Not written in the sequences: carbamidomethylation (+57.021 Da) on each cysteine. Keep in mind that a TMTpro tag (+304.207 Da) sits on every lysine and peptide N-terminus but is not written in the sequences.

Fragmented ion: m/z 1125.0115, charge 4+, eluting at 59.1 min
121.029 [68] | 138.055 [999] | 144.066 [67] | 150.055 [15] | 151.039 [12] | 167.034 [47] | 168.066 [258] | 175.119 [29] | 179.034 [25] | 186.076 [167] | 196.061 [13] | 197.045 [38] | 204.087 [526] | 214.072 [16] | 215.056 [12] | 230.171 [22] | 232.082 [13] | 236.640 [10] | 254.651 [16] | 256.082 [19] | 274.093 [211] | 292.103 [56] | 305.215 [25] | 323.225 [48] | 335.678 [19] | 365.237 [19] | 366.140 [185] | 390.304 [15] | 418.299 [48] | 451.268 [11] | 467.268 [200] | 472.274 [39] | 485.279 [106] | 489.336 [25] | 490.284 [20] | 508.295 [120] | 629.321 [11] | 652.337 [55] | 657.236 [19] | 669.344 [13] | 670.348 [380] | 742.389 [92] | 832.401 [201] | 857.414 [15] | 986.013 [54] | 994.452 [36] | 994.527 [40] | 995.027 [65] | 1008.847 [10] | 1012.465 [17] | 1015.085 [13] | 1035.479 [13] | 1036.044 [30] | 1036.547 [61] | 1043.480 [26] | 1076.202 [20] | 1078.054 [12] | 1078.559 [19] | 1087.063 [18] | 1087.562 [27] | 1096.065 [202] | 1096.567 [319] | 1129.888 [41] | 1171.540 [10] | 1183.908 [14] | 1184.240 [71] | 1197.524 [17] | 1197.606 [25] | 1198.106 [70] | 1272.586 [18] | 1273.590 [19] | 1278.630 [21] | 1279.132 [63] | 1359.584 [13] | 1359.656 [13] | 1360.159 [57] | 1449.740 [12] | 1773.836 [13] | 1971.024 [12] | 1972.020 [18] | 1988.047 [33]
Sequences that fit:
#1 LANLTQGEDQYYLR carrying about 2508 Da of N-glycan of unsettled composition, taking the precursor as the M+1 isotope peak [0.90]
Assigned peaks:
ox HexNAc fragment	138.055
ox HexNAc fragment	144.066
ox HexNAc-2H2O	168.066
y1	175.119
ox HexNAc-H2O	186.076
ox HexNAc	204.087
tag ion	305.215
ox HexHexNAc	366.140
a1	390.304
b1	418.299
y3	451.268
b2	489.336
y5	742.389
y6	857.414
Y0^2	994.527
Y0^2+i	995.027
y8	1043.480
Y1^2	1096.065
Y1^2+i	1096.567
y9	1171.540
Y2^2	1197.606
y10	1272.586
y10+i	1273.590
Y3^2	1278.630
Y4^2	1359.656
Y0	1988.047

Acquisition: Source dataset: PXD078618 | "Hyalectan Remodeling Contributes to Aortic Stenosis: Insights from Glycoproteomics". Sample organism: Homo sapiens. Conditions of this sample: material: aortic valve leaflet; extract: guanidine HCl extract, glycopeptide enriched (HILIC-Z); multiplexed groups: control valve, noncalcified and calcified regions of diseased valve, pooled reference. The peptides result from digestion with trypsin. Measured on Orbitrap Ascend (HCD).